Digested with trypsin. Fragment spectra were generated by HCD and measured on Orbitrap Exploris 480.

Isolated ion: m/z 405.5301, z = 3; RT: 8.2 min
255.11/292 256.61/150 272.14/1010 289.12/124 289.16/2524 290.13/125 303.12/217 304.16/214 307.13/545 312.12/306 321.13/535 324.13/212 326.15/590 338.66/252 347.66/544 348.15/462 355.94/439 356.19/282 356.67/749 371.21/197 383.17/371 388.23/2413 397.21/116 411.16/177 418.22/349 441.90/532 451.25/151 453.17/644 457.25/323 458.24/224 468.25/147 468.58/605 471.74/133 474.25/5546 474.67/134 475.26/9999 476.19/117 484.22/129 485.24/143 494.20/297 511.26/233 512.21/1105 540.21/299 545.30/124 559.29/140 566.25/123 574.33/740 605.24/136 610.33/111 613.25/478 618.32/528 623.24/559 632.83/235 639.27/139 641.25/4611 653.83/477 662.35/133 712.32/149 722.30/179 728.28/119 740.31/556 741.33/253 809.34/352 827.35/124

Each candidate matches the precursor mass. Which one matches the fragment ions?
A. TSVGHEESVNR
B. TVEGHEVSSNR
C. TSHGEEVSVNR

TSHGEEVSVNR, candidate C.

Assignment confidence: 99%
Peaks accounted for: 289.16 (y2); 388.23 (y3); 475.26 (y4); 574.33 (y5); 326.15 (b3); 383.17 (b4); 512.21 (b5); 256.61 (b5^2); 641.25 (b6); 321.13 (b6^2); 827.35 (b8); 272.14 (y2-NH3); 371.21 (y3-NH3); 457.25 (y4-H2O); 458.24 (y4-NH3); 494.20 (b5-H2O); 623.24 (b6-H2O); 312.12 (b6-H2O^2); 809.34 (b8-H2O); 484.22 (a5); 613.25 (a6); 324.13 (internal HGE); 411.16 (internal SHGE); 453.17 (internal HGEE)